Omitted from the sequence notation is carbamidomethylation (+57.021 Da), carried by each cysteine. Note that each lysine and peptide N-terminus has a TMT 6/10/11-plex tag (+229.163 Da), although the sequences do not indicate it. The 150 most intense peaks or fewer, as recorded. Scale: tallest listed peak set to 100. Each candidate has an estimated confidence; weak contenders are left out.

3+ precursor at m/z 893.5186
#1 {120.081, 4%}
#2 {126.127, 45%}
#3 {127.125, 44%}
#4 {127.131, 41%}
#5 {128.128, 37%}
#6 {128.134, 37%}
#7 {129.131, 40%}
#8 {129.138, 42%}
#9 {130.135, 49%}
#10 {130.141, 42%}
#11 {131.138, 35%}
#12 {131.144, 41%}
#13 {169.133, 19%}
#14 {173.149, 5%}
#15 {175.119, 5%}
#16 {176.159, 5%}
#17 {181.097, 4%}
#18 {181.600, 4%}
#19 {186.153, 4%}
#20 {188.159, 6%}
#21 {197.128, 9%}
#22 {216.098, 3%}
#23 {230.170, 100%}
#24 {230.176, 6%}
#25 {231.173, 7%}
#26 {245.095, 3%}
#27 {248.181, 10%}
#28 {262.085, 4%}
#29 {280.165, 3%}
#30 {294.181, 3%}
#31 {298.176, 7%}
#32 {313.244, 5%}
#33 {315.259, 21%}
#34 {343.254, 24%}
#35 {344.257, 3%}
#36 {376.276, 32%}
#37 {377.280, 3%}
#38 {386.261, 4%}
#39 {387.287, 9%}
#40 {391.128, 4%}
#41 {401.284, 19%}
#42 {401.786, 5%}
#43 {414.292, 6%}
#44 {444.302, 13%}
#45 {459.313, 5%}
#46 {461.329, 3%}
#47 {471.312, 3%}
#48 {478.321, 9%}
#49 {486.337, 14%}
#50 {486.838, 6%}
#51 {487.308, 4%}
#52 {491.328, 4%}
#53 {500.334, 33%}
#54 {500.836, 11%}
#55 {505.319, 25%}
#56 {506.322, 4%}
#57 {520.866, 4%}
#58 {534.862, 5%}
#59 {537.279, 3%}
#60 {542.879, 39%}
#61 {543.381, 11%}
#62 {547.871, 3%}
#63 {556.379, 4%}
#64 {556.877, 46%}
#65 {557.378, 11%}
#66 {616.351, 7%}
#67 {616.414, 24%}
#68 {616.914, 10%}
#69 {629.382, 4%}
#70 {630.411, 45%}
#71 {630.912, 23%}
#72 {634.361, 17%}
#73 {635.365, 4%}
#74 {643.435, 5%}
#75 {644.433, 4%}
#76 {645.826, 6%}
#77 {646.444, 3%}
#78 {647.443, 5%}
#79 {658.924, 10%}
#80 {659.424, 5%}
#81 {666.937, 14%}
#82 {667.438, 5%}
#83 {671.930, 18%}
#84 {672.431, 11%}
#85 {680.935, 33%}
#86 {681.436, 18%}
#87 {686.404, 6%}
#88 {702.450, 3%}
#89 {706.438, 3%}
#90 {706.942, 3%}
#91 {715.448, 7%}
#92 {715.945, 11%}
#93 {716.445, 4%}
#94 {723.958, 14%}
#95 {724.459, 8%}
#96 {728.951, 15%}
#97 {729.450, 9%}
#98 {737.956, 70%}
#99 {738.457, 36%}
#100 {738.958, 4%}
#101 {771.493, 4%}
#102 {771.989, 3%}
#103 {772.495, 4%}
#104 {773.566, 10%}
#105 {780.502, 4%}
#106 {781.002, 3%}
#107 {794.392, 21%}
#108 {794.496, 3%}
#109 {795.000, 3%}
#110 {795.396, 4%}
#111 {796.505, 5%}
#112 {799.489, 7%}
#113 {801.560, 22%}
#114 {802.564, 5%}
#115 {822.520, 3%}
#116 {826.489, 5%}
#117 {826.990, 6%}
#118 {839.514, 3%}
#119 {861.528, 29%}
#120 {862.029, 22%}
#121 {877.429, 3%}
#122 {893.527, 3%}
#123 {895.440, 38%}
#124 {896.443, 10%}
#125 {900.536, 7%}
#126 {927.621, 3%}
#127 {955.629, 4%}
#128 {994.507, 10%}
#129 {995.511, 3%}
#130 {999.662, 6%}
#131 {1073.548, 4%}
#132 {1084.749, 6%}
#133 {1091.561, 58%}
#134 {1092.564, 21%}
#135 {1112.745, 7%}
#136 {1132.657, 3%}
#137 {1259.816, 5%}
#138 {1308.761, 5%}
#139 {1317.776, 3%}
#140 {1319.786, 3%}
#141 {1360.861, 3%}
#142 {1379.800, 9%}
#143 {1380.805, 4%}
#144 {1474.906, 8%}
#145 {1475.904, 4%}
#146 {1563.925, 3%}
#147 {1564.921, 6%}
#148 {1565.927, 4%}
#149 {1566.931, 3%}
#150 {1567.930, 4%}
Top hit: LTKPTLFTNIPVTCEEK
Certainty: 0.99
Close rivals: nothing close
Modifications: only the fixed ones | Formula: C113[13C]12H207N24[15N]3O34S | Calculated monoisotopic mass: 2677.5333 Da | Bonds covered: 15 of 16 | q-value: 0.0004
Peak identities: 120.08 = imm F | 126.13 = tag reporter | 127.13 = tag reporter | 127.13 = tag reporter | 128.13 = tag reporter | 128.13 = tag reporter | 129.13 = tag reporter | 129.14 = tag reporter | 130.14 = tag reporter | 130.14 = tag reporter | 131.14 = tag reporter | 131.14 = tag reporter | 169.13 = PV-CO internal | 197.13 = PV internal | 216.10 = TN internal | 230.17 = intact tag | 231.17 = intact tag isotope | 262.09 = TC internal | 280.17 = PVT-H2O internal | 298.18 = PVT internal | 315.26 = a1 | 343.25 = b1 | 344.26 = b1 isotope | 376.28 = y1 | 377.28 = y1 isotope | 391.13 = TCE internal | 401.28 = b3++ | 401.79 = b3++ isotope | 444.30 = b2 | 459.31 = TK internal | 487.31 = y2-H2O | 491.33 = b5-H2O++ | 500.33 = b5++ | 500.84 = b5++ isotope | 505.32 = y2 | 506.32 = y2 isotope | 537.28 = y7-H2O++ | 547.87 = b6-H2O++ | 556.88 = b6++ | 557.38 = b6++ isotope | 616.35 = y3-H2O | 630.41 = b7++ | 630.91 = b7++ isotope | 634.36 = y3 | 635.37 = y3 isotope | 671.93 = b8-H2O++ | 672.43 = b8-H2O++ isotope | 680.94 = b8++ | 681.44 = b8++ isotope | 728.95 = b9-H2O++ | 729.45 = b9-H2O++ isotope | 737.96 = b9++ | 738.46 = b9++ isotope | 738.96 = b9++ 2nd isotope | 773.57 = a3 | 794.39 = y4 | 794.50 = b10++ | 795.00 = b10++ isotope | 795.40 = y4 isotope | 801.56 = b3 | 802.56 = b3 isotope | 877.43 = y5-H2O | 895.44 = y5 | 896.44 = y5 isotope | 994.51 = y6 | 995.51 = y6 isotope | 999.66 = b5 | 1073.55 = y7-H2O | 1084.75 = a6 | 1091.56 = y7 | 1092.56 = y7 isotope | 1112.75 = b6 | 1259.82 = b7 | 1360.86 = b8 | 1474.91 = b9 | 1475.90 = b9 isotope

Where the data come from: The biological material was derived from Rattus norvegicus. Experimental condition: material: whole brain. Digest: trypsin. Fragment spectra were generated by HCD and measured on Orbitrap Fusion.